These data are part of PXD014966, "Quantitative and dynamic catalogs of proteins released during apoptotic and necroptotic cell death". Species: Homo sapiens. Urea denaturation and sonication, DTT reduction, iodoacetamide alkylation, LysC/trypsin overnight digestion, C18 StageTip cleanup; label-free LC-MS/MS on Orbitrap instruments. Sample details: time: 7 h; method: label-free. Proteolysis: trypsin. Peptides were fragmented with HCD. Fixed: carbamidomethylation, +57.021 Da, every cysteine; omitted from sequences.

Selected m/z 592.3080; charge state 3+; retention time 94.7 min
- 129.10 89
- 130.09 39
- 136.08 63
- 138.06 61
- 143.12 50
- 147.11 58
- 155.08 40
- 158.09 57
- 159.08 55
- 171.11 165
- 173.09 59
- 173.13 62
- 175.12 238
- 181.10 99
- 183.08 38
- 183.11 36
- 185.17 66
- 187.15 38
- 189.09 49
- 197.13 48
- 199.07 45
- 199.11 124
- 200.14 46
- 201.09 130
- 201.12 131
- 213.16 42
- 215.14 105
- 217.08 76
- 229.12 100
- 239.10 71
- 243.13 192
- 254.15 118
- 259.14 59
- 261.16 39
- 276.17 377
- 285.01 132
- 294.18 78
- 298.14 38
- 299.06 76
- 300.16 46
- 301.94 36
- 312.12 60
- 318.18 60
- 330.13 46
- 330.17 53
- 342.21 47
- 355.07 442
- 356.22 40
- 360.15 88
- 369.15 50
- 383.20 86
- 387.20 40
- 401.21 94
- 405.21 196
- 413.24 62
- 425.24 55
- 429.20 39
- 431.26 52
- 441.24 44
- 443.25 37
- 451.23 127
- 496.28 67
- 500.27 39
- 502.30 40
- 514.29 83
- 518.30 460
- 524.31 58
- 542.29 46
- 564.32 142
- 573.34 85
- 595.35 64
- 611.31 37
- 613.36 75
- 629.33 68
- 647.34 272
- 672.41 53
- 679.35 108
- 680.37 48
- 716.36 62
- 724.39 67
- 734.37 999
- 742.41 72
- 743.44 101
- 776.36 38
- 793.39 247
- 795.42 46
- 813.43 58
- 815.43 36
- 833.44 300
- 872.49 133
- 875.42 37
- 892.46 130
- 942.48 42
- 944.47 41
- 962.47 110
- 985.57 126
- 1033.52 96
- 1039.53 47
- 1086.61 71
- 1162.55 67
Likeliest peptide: ASIELVEAEVSELETR 99%
Modifications: none
Monoisotopic mass: 1773.8996 Da
Precursor mass error: +1.4 ppm
Cleavages seen: 13 of 15
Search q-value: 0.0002
Organism: Homo sapiens
Observed mass: 1773.902 Da
Matched peaks: [(158.09, "y1-NH3"), (159.08, "b2"), (173.09, "int. EA-CO"), (173.13, "int. SI-CO"), (175.12, "y1"), (183.08, "int. EA-H2O"), (183.11, "int. SI-H2O"), (185.17, "int. LV-CO"), (189.09, "int. SE-CO"), (199.07, "int. SE-H2O"), (201.09, "int. EA"), (201.12, "int. SI"), (213.16, "int. LV"), (215.14, "int. IE-CO"), (217.08, "int. SE"), (229.12, "int. VE"), (243.13, "int. IE"), (254.15, "b3-H2O"), (259.14, "y2-NH3"), (276.17, "y2"), (300.16, "int. VEA"), (312.12, "int. EAE-H2O"), (330.13, "int. EAE"), (330.17, "int. SIE"), (342.21, "int. ELV"), (356.22, "int. IEL"), (383.20, "b4-H2O"), (387.20, "y3-H2O"), (401.21, "b4"), (405.21, "y3"), (413.24, "int. LVEA"), (429.20, "int. VEAE"), (443.25, "int. SIEL"), (496.28, "b5-H2O"), (500.27, "y4-H2O"), (514.29, "b5"), (518.30, "y4"), (595.35, "b6-H2O"), (613.36, "b6"), (629.33, "y5-H2O"), (647.34, "y5"), (679.35, "y12-NH3 2+"), (716.36, "y6-H2O"), (724.39, "b7-H2O"), (734.37, "y6"), (742.41, "b7"), (795.42, "b8-H2O"), (813.43, "b8"), (815.43, "y7-H2O"), (833.44, "y7"), (942.48, "b9"), (944.47, "y8-H2O"), (962.47, "y8"), (1033.52, "y9"), (1162.55, "y10")]